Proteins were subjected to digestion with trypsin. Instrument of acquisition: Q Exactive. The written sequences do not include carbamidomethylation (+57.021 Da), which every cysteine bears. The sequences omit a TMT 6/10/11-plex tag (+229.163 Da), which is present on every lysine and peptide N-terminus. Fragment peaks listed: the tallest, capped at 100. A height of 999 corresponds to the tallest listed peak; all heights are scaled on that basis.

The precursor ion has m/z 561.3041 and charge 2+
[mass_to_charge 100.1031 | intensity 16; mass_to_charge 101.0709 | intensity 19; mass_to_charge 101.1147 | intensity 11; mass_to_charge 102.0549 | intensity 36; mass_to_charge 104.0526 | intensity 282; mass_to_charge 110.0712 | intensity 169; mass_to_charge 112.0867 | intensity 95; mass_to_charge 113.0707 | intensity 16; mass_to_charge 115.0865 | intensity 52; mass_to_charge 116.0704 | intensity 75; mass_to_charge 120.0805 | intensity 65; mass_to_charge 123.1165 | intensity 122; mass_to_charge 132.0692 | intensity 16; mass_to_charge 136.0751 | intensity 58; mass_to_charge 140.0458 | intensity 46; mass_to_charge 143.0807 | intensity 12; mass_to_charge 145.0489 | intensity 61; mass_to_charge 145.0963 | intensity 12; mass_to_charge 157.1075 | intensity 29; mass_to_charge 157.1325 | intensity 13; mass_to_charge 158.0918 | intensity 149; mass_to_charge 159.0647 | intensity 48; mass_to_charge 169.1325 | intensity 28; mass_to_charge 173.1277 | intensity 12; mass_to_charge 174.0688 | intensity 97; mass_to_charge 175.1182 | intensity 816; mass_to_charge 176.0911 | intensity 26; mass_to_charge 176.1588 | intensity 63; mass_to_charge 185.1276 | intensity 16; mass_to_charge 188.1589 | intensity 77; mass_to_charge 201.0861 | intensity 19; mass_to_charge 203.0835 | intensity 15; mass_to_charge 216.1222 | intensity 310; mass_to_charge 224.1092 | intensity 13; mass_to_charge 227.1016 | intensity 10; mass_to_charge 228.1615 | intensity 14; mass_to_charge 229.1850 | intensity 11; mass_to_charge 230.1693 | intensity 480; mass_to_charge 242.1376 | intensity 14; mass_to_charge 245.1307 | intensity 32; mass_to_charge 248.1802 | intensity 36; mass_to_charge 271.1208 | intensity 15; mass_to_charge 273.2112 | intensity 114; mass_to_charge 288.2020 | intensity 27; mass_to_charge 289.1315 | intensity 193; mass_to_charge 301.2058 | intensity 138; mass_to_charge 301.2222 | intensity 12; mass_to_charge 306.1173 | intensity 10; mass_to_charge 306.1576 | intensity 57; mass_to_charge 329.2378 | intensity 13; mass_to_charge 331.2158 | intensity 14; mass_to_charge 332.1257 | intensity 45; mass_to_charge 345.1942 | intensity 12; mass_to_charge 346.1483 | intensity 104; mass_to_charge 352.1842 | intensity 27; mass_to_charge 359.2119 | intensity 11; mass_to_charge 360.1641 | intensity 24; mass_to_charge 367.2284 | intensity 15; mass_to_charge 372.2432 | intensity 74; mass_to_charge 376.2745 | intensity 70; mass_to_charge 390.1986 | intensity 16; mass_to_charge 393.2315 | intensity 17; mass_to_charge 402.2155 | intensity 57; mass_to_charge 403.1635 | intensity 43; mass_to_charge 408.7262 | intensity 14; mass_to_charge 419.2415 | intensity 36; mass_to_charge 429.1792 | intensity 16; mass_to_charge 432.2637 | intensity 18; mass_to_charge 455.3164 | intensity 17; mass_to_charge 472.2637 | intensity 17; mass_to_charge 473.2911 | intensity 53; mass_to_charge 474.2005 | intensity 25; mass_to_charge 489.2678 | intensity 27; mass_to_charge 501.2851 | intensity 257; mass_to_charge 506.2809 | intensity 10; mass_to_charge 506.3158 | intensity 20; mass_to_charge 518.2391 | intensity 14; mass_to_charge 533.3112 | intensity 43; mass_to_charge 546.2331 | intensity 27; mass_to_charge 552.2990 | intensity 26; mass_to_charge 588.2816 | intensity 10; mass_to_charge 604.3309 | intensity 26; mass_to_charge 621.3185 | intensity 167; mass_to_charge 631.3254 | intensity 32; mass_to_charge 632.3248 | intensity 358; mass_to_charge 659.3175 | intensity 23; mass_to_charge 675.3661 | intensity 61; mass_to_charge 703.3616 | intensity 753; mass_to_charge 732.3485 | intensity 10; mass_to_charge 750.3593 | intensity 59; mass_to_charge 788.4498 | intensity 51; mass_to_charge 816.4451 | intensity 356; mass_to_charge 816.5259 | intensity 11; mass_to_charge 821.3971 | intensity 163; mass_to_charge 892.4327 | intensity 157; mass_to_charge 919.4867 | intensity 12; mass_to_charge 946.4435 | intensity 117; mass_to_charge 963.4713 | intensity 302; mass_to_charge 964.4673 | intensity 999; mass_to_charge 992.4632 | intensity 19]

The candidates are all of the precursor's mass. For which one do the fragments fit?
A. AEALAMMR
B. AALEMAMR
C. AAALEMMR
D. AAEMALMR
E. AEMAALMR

Choice D, AAEMALMR. Looking at matched b and y ions, we get 7 for A, 7 for B, 7 for C, 12 for D and 8 for E.

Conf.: secure
Peaks accounted for:
- Imm-E, 102.0549
- Imm-M, 104.0526
- Imm-R-NH3, 112.0867
- y1-H2O, 157.1075
- int AL-CO, 157.1325
- y1-NH3, 158.0918
- y1, 175.1182
- int AL, 185.1276
- int AE, 201.0861
- int MA, 203.0835
- intact tag, 230.1693
- int LM, 245.1307
- a1, 273.2112
- y2-NH3, 289.1315
- b1, 301.2058
- y2, 306.1576
- int AEM, 332.1257
- b2, 372.2432
- y3-NH3, 402.2155
- int AEMA, 403.1635
- y3, 419.2415
- a3, 473.2911
- b3, 501.2851
- prec-H2O++, 552.2990
- a4, 604.3309
- y5, 621.3185
- b4, 632.3248
- a5, 675.3661
- b5, 703.3616
- y6-H2O, 732.3485
- y6, 750.3593
- a6, 788.4498
- b6, 816.4451
- y7, 821.3971